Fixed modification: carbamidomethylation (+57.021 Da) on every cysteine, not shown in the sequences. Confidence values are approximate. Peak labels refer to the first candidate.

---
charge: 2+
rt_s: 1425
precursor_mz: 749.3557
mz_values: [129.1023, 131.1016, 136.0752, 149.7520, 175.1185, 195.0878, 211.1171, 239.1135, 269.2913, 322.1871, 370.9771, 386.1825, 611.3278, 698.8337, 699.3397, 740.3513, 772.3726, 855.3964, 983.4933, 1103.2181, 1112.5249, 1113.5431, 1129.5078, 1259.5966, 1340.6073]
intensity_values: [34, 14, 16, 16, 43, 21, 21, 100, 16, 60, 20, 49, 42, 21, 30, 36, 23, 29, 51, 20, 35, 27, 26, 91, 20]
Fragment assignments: y1+ at 175.1185; y5+ at 611.3278; y7+ at 855.3964; y8+ at 983.4933; y9+ at 1112.5249; y10+ at 1259.5966; y11++ at 698.8337; b2+ at 239.1135; b3+ at 386.1825; b6+ at 772.3726; b9+ at 1129.5078; a2+ at 211.1171; p-H2O++ at 740.3513; internal-GH at 195.0878; y11++ M+1 at 699.3397
Putative peptide: THFEKEDLEGHR - 99%
Modifications: none | Formula: C64H96N20O22 | Monoisotopic mass: 1496.7008 Da | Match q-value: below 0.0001 | From protein: Sodium-driven chloride bicarbonate exchanger (SLC4A10, Q6U841) | Protein positions: 35-46 | Order taken from the database: L8-E9, G10-H11

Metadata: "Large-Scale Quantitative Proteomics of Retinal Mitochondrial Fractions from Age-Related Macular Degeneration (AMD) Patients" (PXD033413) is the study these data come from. Source organism: Homo sapiens. Recorded for this sample: material: retinal pigment epithelium, organelle-enriched fraction; clinical group: no AMD (Minnesota Grading System stage 1). The proteins were cleaved with trypsin. Instrument for these spectra: Orbitrap Fusion Lumos.